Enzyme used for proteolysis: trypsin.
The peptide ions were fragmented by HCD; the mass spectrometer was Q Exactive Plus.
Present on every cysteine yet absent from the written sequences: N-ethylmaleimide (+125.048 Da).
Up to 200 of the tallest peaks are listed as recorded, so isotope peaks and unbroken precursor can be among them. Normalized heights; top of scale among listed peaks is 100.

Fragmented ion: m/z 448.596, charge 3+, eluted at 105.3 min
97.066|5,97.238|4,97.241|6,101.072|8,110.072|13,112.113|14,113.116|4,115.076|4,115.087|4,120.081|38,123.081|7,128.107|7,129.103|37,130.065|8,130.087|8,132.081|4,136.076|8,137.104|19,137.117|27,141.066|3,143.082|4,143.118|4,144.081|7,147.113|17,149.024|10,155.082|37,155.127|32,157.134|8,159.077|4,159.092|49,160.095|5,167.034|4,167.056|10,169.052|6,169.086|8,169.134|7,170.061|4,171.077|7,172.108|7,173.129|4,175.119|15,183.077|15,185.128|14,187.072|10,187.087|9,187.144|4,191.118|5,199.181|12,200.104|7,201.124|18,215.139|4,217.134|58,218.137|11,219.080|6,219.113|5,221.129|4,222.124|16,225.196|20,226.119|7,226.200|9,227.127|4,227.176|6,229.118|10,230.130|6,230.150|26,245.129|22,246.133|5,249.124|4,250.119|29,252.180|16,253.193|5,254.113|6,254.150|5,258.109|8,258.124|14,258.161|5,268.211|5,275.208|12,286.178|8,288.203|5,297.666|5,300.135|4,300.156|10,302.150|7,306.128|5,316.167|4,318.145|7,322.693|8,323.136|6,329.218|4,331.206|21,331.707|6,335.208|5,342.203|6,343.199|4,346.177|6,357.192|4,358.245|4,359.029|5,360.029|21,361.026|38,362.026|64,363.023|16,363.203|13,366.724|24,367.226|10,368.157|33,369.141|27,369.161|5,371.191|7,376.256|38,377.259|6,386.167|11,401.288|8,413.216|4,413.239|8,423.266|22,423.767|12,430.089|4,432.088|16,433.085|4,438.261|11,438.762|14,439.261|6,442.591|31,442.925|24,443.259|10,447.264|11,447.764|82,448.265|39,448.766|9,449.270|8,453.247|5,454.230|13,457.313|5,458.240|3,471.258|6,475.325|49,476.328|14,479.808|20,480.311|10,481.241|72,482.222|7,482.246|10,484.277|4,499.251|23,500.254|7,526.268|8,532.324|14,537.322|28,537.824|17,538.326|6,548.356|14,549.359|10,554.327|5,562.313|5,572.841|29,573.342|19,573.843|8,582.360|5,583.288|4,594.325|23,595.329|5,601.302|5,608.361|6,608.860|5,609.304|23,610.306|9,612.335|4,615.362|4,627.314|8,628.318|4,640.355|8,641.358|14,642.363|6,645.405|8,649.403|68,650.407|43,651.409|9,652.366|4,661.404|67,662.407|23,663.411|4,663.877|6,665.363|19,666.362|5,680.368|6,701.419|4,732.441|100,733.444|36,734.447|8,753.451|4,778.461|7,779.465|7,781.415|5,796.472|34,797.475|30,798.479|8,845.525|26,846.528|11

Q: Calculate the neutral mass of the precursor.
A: Applying (m/z − 1.00728) × 3 yields 1342.766 Da.

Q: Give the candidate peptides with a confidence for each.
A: QAADIIAWVTKK, almost certain, 99%

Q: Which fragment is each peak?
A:
  101.072 a1
  115.087 int(AA-28)
  129.103 y1-18
  130.087 y1-17
  143.082 int(AA)
  147.113 y1
  157.134 int(IA-28)
  159.077 int(AD-28)
  159.092 imm. W
  160.095 imm. W isotope
  172.108 a2
  173.129 int(VT-28)
  183.077 b2-17
  185.128 int(IA)
  187.072 int(AD)
  199.181 int(II-28)
  200.104 b2
  201.124 int(VT)
  227.176 int(II)
  229.118 int(DI)
  230.130 int(AW-28)
  230.150 int(TK)
  254.113 b3-17
  258.109 int(AAD)
  258.124 int(AW)
  275.208 y2
  300.156 int(ADI)
  322.693 y5-17(2+)
  329.218 int(VTK)
  331.206 y5(2+)
  331.707 y5(2+) isotope
  342.203 int(DII)
  357.192 int(AWV)
  358.245 y3-18
  366.724 y6(2+)
  367.226 y6(2+) isotope
  368.157 b4-18
  369.141 b4-17
  369.161 b4-18 isotope
  371.191 int(AADI)
  376.256 y3
  377.259 y3 isotope
  386.167 b4
  413.239 int(ADII)
  423.266 y7(2+)
  423.767 y7(2+) isotope
  442.591 parent-18(3+)
  442.925 parent-18(3+) isotope
  443.259 parent-18(3+) 2nd isotope
  457.313 y4-18
  458.240 int(AWVT)
  471.258 a5
  475.325 y4
  476.328 y4 isotope
  479.808 y8(2+)
  480.311 y8(2+) isotope
  481.241 b5-18
  482.222 b5-17
  482.246 b5-18 isotope
  499.251 b5
  500.254 b5 isotope
  537.322 y9(2+)
  537.824 y9(2+) isotope
  538.326 y9(2+) 2nd isotope
  572.841 y10(2+)
  573.342 y10(2+) isotope
  573.843 y10(2+) 2nd isotope
  594.325 b6-18
  595.329 b6-18 isotope
  608.361 y11(2+)
  608.860 y11(2+) isotope
  612.335 b6
  661.404 y5
  662.407 y5 isotope
  663.411 y5 2nd isotope
  665.363 b7-18
  666.362 b7-18 isotope
  732.441 y6
  733.444 y6 isotope
  734.447 y6 2nd isotope
  845.525 y7
  846.528 y7 isotope

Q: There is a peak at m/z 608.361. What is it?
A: The ion y11(2+) accounts for m/z 608.361: the last 11 residues (AADIIAWVTKK), charge 2+.

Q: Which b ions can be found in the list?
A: b2, b4, b5 and b6.